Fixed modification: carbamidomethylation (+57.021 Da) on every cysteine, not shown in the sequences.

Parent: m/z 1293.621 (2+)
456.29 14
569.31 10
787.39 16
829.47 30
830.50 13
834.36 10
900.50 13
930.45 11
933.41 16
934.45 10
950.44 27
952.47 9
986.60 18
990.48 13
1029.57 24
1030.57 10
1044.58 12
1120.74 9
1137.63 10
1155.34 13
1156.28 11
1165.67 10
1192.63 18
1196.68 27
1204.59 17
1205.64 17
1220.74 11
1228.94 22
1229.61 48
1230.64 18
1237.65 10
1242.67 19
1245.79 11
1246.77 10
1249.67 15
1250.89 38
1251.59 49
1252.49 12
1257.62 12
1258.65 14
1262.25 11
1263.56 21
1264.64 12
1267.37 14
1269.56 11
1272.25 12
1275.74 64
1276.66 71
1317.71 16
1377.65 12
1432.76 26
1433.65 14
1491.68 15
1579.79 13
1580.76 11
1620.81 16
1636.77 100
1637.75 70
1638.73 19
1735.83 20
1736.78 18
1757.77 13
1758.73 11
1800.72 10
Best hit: MENYEALVGFDLCNTPLSSVAQK
How sure: 0.90
Modified residues: only the fixed ones
Calculated monoisotopic mass: 2585.2142 Da
Cleavages seen: 9 of 22
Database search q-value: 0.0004
Annotation:
mz,ion
829.47,y8
830.50,y8 iso1
834.36,b7-NH3
930.45,y9
933.41,b8-NH3
934.45,b8-NH3 iso1
950.44,b8
990.48,b9-NH3
1044.58,y10
1204.59,y11
1251.59,b11-H2O
1269.56,b11
1317.71,y12
1432.76,y13
1433.65,y13 iso1
1579.79,y14
1580.76,y14 iso1
1636.77,y15
1637.75,y15 iso1
1735.83,y16
1736.78,y16 iso1
1757.77,b15
1758.73,b15 iso1

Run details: Synthetic tryptic peptide pools, 1 h LC gradient, Orbitrap Fusion Lumos, DDA with HCD, ion trap CID, ETD fragmentation methods. Recorded for this sample: run type: standard; material: synthetic tryptic peptide pool. Fragmented by CID. Fragment tolerance: 0.5 m/z. Sample: chemically synthesised peptides.